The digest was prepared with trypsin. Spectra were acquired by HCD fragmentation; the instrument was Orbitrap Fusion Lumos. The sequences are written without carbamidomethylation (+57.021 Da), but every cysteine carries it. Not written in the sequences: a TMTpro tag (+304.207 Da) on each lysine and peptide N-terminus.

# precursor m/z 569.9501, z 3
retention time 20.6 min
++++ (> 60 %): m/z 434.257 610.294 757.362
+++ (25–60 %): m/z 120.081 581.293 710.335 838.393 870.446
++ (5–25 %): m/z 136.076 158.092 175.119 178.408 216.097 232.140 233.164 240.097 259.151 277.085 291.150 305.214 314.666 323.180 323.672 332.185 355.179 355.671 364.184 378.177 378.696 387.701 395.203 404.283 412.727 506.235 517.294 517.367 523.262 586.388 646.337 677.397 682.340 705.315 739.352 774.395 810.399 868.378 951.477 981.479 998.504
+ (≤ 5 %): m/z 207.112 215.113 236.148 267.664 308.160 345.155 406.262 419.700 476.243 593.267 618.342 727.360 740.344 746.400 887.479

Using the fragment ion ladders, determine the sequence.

Taking the precursor at m/z 569.9501 with its charge of 3+, we get a neutral mass of 1706.828 Da.

y series from the C-terminal end, starting value H2O + H+ (19.018):
y1 175.119: +156.101 = R
y2 232.140: +57.021 = G
y3 395.203: +163.063 = Y
y4 523.262: +128.059 = Q
y5 610.294: +87.032 = S
y6 757.362: +147.068 = F
y7 870.446: +113.084 = L/I
y8 998.504: +128.058 = Q
What remains between the final y ion and the whole peptide (MH+)? 709.33 = a gap, not read here

b series (read from the N-terminus; start 1.007, a proton):
b1 434.257: +433.250 = E with the terminal +304.21
b2 581.293: +147.036 = M(+15.99)
b3 710.335: +129.042 = E
b4 838.393: +128.058 = Q
b5 951.477: +113.084 = L/I

EM[Oxidation]EQLFSQYGR matches; calculated mass 1706.826 Da. Note that the steps do not separate L from I.

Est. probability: 99%
Explained peaks:
immonium F	120.081
immonium Y	136.076
y1-NH3+	158.092
y1+	175.119
y2-NH3+	215.113
internal SQ	216.097
y2+	232.140
internal M[Oxidation]E	277.085
intact tag	305.214
y3-NH3+	378.177
y3+	395.203
a1+	406.262
b1+	434.257
y4-NH3+	506.235
b2-CH4SO+	517.294
y4+	523.262
b2+	581.293
y5-NH3+	593.267
y5+	610.294
b3-CH4SO+	646.337
a3+	682.340
b3+	710.335
y6-H2O+	739.352
y6+	757.362
b4-CH4SO+	774.395
a4+	810.399
b4+	838.393
y7+	870.446
b5-CH4SO+	887.479
b5+	951.477
y8-NH3+	981.479
y8+	998.504